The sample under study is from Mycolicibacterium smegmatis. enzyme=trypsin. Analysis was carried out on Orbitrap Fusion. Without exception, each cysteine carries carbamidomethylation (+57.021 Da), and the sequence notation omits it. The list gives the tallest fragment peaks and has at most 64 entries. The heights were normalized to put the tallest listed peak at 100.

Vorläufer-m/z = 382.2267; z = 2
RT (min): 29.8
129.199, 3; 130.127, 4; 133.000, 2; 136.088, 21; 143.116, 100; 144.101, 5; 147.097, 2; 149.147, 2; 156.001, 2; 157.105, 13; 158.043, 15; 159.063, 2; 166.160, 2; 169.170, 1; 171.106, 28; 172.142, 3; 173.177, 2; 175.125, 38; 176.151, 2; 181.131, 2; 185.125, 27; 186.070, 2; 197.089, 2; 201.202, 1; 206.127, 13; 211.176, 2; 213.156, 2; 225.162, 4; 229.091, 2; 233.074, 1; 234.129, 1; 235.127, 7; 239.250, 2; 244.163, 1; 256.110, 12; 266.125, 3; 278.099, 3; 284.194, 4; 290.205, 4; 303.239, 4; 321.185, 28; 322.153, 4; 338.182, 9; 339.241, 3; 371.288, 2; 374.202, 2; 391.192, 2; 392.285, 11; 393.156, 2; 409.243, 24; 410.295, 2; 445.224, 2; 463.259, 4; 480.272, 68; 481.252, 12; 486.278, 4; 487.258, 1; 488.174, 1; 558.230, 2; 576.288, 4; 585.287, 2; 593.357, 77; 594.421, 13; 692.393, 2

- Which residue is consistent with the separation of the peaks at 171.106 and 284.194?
  Subtraction gives 113.088, which matches the residue mass of leucine or isoleucine (L/I) (113.084).

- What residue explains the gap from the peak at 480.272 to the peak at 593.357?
  For a gap of 113.085, the match is leucine or isoleucine (L/I), with residue mass 113.084.

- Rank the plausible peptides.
  AVLAAYR - 0.98

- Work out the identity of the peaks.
  143.116  a2
593.357  y5
480.272  y4
175.125  y1
171.106  b2
185.125  int(LA)
157.105  y1-H2O
338.182  y2
284.194  b3
692.393  y6
213.156  int(VL)